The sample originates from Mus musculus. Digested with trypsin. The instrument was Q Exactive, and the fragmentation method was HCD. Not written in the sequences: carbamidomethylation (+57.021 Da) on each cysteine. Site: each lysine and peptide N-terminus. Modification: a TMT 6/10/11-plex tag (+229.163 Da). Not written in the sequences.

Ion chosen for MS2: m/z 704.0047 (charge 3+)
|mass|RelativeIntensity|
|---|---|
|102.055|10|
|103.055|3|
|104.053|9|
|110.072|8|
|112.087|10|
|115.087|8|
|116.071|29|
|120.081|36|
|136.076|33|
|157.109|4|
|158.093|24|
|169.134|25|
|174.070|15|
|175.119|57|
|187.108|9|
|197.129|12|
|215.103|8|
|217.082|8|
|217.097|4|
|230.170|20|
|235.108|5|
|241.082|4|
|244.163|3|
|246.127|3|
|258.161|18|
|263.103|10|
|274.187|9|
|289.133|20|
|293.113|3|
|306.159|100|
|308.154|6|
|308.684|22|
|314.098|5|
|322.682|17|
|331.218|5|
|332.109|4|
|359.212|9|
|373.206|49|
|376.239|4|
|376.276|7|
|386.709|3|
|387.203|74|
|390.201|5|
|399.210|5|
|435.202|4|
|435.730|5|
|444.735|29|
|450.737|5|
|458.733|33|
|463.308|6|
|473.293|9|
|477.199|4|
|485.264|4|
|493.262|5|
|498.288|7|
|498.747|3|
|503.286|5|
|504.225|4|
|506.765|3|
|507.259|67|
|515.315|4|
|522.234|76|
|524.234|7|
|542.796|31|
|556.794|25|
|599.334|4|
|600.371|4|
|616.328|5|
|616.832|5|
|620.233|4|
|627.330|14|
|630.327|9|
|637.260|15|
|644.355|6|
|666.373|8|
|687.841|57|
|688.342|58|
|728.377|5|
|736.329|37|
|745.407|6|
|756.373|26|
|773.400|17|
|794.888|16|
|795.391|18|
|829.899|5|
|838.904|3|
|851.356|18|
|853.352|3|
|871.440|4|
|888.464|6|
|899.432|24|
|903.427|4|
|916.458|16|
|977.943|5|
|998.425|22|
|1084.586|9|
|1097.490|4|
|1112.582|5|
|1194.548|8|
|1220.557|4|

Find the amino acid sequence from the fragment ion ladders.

The precursor m/z of 704.0047 at charge 3+ translates to a neutral mass of 2108.992 Da.

The y series goes from the C-terminus, and its starting value is water plus a proton (19.018):
y1 175.119: +156.101 = R
y2 306.159: +131.040 = M
y3 435.202: +129.043 = E
y4 522.234: +87.032 = S
y5 637.260: +115.026 = D
y6 736.329: +99.069 = V
y7 851.356: +115.027 = D
y8 998.425: +147.069 = F
y9 1097.490: +99.065 = V
y10 1194.548: +97.058 = P
MH+ exceeds the last y ion by 915.45, corresponding to a gap that this step does not resolve

The b ions, taken from the N-terminus, build up from a proton (1.007):
b1 359.212: +358.205 = E with the terminal +229.16
b2 515.315: +156.103 = R
b3 644.355: +129.040 = E
b4 773.400: +129.045 = E
b5 916.458: +143.058 = E(+14.02)
b7 1112.582: +196.124 = tentatively P + V, order unknown

With a calculated mass of 2108.989 Da, EREEE[Methyl]PVFDVDSEMR is the matched peptide.

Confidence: 90%
Ions assigned: 102.06 imm(E), 104.05 imm(M), 112.09 imm(R-NH3), 120.08 imm(F), 157.11 y1-H2O, 158.09 y1-NH3, 169.13 int. PV-CO, 175.12 y1, 187.11 int. DV-CO, 197.13 int. PV, 215.10 int. DV, 217.08 int. SE, 230.17 intact tag, 235.11 int. FD-CO, 258.16 b2++, 263.10 int. FD, 289.13 y2-NH3, 306.16 y2, 314.10 int. DSE-H2O, 322.68 b3++, 331.22 a1, 332.11 int. DSE, 359.21 b1, 387.20 b4++, 435.20 y3, 458.73 b5++, 477.20 int. FDVD, 498.29 b2-NH3, 498.75 b6-NH3++, 504.23 y4-H2O, 507.26 b6++, 515.32 b2, 522.23 y4, 556.79 b7++, 620.23 y5-NH3, 627.33 b3-NH3, 630.33 b8++, 637.26 y5, 644.36 b3, 687.84 b9++, 688.34 b9++ M+1, 736.33 y6, 745.41 a4, 756.37 b4-NH3, 773.40 b4, 794.89 b11++, 795.39 b11++ M+1, 829.90 b12-NH3++, 851.36 y7, 888.46 a5, 899.43 b5-NH3, 916.46 b5, 998.43 y8, 1084.59 a7, 1097.49 y9, 1112.58 b7, 1194.55 y10